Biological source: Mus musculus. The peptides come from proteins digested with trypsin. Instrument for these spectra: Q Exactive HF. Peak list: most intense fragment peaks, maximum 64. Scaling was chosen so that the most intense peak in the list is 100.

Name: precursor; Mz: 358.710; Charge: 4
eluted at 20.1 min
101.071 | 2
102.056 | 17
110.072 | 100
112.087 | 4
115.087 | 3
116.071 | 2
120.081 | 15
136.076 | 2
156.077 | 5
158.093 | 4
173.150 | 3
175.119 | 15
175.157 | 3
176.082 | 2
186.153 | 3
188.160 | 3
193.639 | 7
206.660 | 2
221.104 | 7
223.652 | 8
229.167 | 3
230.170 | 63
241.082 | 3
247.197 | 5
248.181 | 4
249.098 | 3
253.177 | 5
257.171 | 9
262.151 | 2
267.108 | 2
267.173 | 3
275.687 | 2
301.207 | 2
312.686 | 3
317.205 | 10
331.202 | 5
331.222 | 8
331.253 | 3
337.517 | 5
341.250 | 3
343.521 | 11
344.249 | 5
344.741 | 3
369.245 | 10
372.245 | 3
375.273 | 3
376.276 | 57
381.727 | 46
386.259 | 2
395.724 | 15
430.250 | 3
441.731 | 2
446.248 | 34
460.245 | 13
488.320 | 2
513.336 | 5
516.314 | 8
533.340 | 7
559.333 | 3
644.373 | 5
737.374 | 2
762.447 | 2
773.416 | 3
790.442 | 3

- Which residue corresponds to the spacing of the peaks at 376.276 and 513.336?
  The residue matching the gap of 137.060 is histidine (H), residue mass 137.059.

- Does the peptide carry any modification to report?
  Yes - a TMT 6/10/11-plex tag on the N-terminus and a TMT 6/10/11-plex tag on K7.

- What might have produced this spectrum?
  {"[TMT6plex]-RFQEEHK[TMT6plex]": "99%"}

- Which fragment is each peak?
  Q immonium 101.071, E immonium 102.056, H immonium 110.072, R-NH3 immonium 112.087, F immonium 120.081, b1 2+ 193.639, tag ion 230.170, internal EH-H2O 249.098, y2 2+ 257.171, internal EH 267.108, b2 2+ 267.173, y3-H2O 2+ 312.686, b3 2+ 331.202, y1 376.276, b4 2+ 395.724, y5-NH3 2+ 441.731, b5 2+ 460.245, y2 513.336, b2-NH3 516.314, b2 533.340, b3-NH3 644.373, a4 762.447, b4-NH3 773.416, b4 790.442

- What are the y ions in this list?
  y1 and y2.

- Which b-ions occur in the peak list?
  b1, b2, b3, b4 and b5.

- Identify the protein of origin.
  Titin (Ttn, A2ASS6), residues 11342 to 11348.